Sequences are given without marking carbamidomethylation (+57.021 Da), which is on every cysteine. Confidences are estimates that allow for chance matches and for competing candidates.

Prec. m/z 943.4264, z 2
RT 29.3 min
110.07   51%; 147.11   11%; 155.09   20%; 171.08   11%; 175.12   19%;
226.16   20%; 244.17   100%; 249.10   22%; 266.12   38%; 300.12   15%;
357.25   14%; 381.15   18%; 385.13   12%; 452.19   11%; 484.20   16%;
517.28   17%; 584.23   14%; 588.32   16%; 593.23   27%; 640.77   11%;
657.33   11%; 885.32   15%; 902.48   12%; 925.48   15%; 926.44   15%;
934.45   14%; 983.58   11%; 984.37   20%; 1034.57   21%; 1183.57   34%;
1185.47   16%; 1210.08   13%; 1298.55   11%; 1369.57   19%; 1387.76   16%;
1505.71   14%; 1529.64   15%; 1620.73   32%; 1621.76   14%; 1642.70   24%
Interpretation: HQDAGSCEVNSLACLPK
Probability: 99%
Modified residues: only the fixed ones
Theoretical neutral mass: 1884.8458 Da
Precursor mass error: -4.0 ppm
Cleavages seen: 11 of 16
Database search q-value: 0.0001
From protein: Amine oxidase [copper-containing] 3 (AOC3, Q9TTK6)
Species: Bos taurus
Peaks accounted for:
110.07   51% imm. H; 147.11   11% y1; 155.09   20% ?; 171.08   11% ?; 175.12   19% ?;
226.16   20% y2-H2O; 244.17   100% y2; 249.10   22% b2-NH3; 266.12   38% b2; 300.12   15% ?;
357.25   14% y3; 381.15   18% b3; 385.13   12% ?; 452.19   11% b4; 484.20   16% ?;
517.28   17% y4; 584.23   14% b11-H2O²⁺; 588.32   16% y5; 593.23   27% b11²⁺; 640.77   11% b12-H2O²⁺;
657.33   11% ?; 885.32   15% b8; 902.48   12% y8; 925.48   15% ?; 926.44   15% ?;
934.45   14% ?; 983.58   11% ?; 984.37   20% b9; 1034.57   21% ?; 1183.57   34% ?;
1185.47   16% b11; 1210.08   13% ?; 1298.55   11% b12; 1369.57   19% b13; 1387.76   16% ?;
1505.71   14% y14; 1529.64   15% b14; 1620.73   32% y15; 1621.76   14% ?; 1642.70   24% b15

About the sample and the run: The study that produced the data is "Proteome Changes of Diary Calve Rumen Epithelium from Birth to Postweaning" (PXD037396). The analysed material came from Bos taurus. Sample details: strain: Holstein; material: rumen epithelium. Cleavage enzyme: trypsin. Data were collected with HCD fragmentation on Q Exactive HF.